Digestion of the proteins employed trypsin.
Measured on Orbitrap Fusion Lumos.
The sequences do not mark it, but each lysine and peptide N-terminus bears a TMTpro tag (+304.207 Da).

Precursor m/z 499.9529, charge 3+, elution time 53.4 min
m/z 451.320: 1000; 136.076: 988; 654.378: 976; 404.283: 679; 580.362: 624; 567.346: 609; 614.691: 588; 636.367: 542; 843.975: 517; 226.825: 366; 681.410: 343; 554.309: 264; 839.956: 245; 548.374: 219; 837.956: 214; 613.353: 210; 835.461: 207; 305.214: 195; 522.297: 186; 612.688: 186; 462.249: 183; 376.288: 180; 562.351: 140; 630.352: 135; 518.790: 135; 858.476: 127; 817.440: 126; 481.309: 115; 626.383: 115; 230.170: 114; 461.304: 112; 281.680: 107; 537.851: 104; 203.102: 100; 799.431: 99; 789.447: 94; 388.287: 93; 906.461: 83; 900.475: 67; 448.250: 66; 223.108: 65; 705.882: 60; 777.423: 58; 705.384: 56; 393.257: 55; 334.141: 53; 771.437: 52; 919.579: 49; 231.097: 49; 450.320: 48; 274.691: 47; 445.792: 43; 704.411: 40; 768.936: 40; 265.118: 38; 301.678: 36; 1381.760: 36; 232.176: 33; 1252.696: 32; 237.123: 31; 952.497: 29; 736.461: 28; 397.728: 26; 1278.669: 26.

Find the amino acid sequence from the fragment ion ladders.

The neutral mass calculated from the precursor m/z 499.9529 and charge 3+ is 1496.837 Da.

y series, read from the C-terminus, starting from water plus a proton (19.018):
y1 451.320: +432.302 = K(+304.21)
y2 580.362: +129.042 = E
y3 681.410: +101.048 = T
Final y -> MH+: 816.43 = an unresolved gap

In the b series, reading runs from the N-terminus and begins at a proton (1.007):
b1 404.283: +403.276 = V with the terminal +304.21
b2 567.346: +163.063 = Y
b3 654.378: +87.032 = S
b4 817.440: +163.062 = Y
The gap from the last b ion to the whole peptide (MH+, less water) is 662.39, which corresponds to an unresolved gap

Spectrum assigned to VYSYTEK (calc. 1496.837 Da).

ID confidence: confident
Marked peaks:
Y immonium 136.076
internal TE-CO 203.102
internal TE 231.097
internal YT-CO 237.123
internal YT 265.118
y2-H2O++ 281.680
intact tag 305.214
a1 376.288
b1 404.283
y1 451.320
y2-H2O 562.351
b2 567.346
y2 580.362
a3 626.383
b3-H2O 636.367
b3 654.378
y3 681.410
a4 789.447
b4-H2O 799.431
b4 817.440
b5-H2O 900.475